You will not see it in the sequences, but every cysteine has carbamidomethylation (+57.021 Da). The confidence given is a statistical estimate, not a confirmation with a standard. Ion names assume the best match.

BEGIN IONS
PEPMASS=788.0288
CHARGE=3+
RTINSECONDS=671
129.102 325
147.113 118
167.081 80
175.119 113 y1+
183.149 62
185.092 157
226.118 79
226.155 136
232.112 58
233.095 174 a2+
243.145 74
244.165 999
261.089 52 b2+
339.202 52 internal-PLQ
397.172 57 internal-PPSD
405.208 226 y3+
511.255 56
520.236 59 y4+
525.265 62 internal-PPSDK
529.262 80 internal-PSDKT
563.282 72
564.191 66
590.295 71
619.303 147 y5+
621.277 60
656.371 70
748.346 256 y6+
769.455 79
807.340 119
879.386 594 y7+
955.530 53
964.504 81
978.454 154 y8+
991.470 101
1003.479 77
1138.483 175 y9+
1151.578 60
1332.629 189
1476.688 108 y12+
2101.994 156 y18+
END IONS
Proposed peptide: EMPPSDKTPLQCVMEVDTER
P(correct): 99%
Also possible: none in contention
Calculated monoisotopic mass: 2361.0651 Da | Matched intensity: 43% | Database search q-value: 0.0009 | Neutral mass: 2361.065 Da | Residues whose order the peaks leave open: E1-M2, P3-T8, P9-Q11, T18-E19

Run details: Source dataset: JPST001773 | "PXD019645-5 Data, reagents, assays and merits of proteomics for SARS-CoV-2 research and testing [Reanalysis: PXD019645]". Proteolysis was carried out with trypsin. The experiment used Orbitrap Fusion Lumos as its mass spectrometer.